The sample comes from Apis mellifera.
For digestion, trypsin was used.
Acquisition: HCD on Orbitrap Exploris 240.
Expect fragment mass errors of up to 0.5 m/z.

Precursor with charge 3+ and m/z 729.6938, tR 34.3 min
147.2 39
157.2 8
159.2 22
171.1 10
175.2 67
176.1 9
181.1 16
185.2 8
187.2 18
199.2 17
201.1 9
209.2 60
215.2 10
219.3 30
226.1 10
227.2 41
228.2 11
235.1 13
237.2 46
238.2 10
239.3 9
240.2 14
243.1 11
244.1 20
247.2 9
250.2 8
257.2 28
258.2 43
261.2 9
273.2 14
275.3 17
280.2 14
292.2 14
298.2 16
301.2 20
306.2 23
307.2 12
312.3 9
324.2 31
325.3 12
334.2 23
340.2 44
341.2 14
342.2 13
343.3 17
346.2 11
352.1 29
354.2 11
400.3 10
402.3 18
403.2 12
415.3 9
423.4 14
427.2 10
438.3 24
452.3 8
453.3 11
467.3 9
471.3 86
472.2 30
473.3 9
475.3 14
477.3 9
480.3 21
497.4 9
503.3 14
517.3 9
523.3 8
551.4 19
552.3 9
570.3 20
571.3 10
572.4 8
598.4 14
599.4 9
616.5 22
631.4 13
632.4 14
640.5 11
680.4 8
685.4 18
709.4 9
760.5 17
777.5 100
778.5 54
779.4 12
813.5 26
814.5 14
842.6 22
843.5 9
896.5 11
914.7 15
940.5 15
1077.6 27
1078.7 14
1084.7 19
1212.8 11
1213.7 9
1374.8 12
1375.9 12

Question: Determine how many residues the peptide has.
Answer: 17 residues in total.

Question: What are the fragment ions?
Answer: 777.5 [y6], 471.3 [b3], 778.5 [y6 isotope], 258.2 [y2-NH3], 147.2 [y1], 472.2 [b3 isotope], 257.2 [y2-H2O], 1077.6 [y8], 813.5 [b6], 438.3 [y3], 306.2 [a2], 334.2 [b2], 159.2 [immonium W], 570.3 [b4], 551.4 [y4], 685.4 [b5], 343.3 [b5^2+], 275.3 [y2], 760.5 [y6-NH3], 914.7 [y7], 814.5 [b6 isotope], 1078.7 [y8 isotope], 1374.8 [y11], 1375.9 [y11 isotope], 896.5 [y7-H2O], 680.4 [y5]

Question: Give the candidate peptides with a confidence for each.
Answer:
1) FWHVDQPTVYHPELYQK: confident, 99%

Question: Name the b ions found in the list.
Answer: b2, b3, b4, b5 and b6.

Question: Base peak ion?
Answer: The identity of the m/z 777.5 peak is y6: the last 6 residues (PELYQK), charge 1+.